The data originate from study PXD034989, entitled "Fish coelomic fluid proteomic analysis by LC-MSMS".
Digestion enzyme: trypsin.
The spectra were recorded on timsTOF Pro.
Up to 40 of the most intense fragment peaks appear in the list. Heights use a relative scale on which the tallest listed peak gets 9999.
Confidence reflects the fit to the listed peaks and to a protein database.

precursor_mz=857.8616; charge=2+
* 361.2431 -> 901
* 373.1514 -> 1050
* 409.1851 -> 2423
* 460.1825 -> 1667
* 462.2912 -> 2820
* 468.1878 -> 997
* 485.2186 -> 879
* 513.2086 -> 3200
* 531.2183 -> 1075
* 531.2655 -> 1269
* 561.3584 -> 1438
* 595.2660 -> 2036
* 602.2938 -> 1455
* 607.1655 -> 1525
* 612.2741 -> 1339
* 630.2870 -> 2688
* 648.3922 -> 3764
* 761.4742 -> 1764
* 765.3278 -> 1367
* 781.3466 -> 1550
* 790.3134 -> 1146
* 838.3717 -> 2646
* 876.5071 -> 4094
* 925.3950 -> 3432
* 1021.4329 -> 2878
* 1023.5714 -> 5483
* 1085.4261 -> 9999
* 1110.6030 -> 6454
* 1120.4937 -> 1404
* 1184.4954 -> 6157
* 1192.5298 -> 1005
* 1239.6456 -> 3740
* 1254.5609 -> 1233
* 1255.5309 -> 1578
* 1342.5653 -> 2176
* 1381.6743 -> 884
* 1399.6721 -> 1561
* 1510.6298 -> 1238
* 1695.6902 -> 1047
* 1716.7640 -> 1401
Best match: GEWSAVC(+57.02)SGWWSM(+15.99)R (confidence 0.99)
Calculated monoisotopic mass: 1713.7028 Da
Matched intensity: 55%
Backbone bonds with an ion: 9 of 13
Order not shown by the fragments: G1-W3, S12-R14
Assigned peaks:
* 361.2431 -> 901 ?
* 373.1514 -> 1050 b3
* 409.1851 -> 2423 y3
* 460.1825 -> 1667 b4
* 462.2912 -> 2820 ?
* 468.1878 -> 997 ?
* 485.2186 -> 879 ?
* 513.2086 -> 3200 b5-H2O
* 531.2183 -> 1075 b5
* 531.2655 -> 1269 y4-CH4SO
* 561.3584 -> 1438 ?
* 595.2660 -> 2036 y4
* 602.2938 -> 1455 a6
* 607.1655 -> 1525 ?
* 612.2741 -> 1339 b6-H2O
* 630.2870 -> 2688 b6
* 648.3922 -> 3764 ?
* 761.4742 -> 1764 ?
* 765.3278 -> 1367 ?
* 781.3466 -> 1550 y5
* 790.3134 -> 1146 b7
* 838.3717 -> 2646 y6
* 876.5071 -> 4094 ?
* 925.3950 -> 3432 y7
* 1021.4329 -> 2878 y8-CH4SO
* 1023.5714 -> 5483 ?
* 1085.4261 -> 9999 y8
* 1110.6030 -> 6454 ?
* 1120.4937 -> 1404 y9-CH4SO
* 1184.4954 -> 6157 y9
* 1192.5298 -> 1005 ?
* 1239.6456 -> 3740 ?
* 1254.5609 -> 1233 ?
* 1255.5309 -> 1578 y10
* 1342.5653 -> 2176 y11
* 1381.6743 -> 884 ?
* 1399.6721 -> 1561 ?
* 1510.6298 -> 1238 y12-H2O
* 1695.6902 -> 1047 ?
* 1716.7640 -> 1401 ?